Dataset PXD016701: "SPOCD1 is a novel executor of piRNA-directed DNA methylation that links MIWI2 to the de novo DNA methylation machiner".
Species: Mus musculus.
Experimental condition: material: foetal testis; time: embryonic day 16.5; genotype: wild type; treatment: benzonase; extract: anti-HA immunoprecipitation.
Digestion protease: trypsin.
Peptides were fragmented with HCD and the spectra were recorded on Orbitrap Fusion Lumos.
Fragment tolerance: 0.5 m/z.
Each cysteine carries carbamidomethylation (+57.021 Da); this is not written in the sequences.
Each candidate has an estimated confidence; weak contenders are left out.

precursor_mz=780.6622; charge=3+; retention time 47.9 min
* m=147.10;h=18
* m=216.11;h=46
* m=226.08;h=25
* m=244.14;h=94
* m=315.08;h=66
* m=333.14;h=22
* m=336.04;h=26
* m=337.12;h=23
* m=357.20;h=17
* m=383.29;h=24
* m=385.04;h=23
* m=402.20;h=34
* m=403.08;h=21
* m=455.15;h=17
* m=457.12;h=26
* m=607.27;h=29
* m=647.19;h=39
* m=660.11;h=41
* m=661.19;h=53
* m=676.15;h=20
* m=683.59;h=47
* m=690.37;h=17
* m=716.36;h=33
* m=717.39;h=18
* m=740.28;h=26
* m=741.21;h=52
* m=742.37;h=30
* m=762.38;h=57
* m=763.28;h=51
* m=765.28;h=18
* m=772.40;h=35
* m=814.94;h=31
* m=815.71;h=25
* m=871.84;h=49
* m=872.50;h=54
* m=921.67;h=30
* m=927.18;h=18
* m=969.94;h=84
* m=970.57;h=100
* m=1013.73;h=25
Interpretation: NEASPVNSGISHCCNSSYSNR, probability 90%
Formula: C91H142N32O37S2 | Share of listed intensity explained: 37% | Order not fixed by the main ion series: N1-E2, N7-R21
Ions assigned: 871.84 -> y15^2, 921.67 -> y16^2, 969.94 -> y17^2, 647.19 -> y17^3, 1013.73 -> y18^2, 676.15 -> y18^3, 244.14 -> b2, 315.08 -> b3, 402.20 -> b4, 226.08 -> b2-H2O, 385.04 -> b4-NH3, 216.11 -> a2